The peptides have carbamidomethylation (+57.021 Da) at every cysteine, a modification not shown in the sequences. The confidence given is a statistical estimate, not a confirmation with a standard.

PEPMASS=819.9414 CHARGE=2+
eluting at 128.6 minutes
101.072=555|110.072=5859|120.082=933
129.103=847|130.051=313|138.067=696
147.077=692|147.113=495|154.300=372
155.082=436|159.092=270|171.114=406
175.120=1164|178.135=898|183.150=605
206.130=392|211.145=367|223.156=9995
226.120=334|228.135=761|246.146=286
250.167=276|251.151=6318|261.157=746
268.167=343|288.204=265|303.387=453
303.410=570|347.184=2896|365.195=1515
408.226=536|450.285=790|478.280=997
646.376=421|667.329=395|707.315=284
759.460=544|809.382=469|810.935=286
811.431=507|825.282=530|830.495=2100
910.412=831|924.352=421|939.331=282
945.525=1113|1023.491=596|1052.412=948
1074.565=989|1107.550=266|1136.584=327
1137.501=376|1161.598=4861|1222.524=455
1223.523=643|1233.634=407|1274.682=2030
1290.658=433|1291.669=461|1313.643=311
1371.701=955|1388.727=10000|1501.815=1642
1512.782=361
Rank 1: HINISEDALNMLIR, 99%
Chemical formula: C70H119N21O22S; Share of listed intensity explained: 75%; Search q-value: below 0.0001; Neutral mass: 1637.868 Da; Residues whose order the peaks leave open: M11-L12
Assignments: 1388.727 [y12], 223.156 [a2], 251.151 [b2], 110.072 [H immonium], 1161.598 [y10], 347.184 [b3-18], 830.495 [y7], 1274.682 [y11], 1501.815 [y13], 365.195 [b3], 175.120 [y1], 945.525 [y8], 478.280 [b4], 1074.565 [y9], 1371.701 [y12-17], 450.285 [a4], 228.135 [IN internal], 759.460 [y6], 811.431 [p-17^2+], 809.382 [b7], 646.376 [y5], 667.329 [b12-18^2+], 810.935 [p-18^2+], 1107.550 [b10], 288.204 [y2]

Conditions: This sample is of Drosophila melanogaster origin. Proteins were proteolysed with trypsin. These are HCD spectra.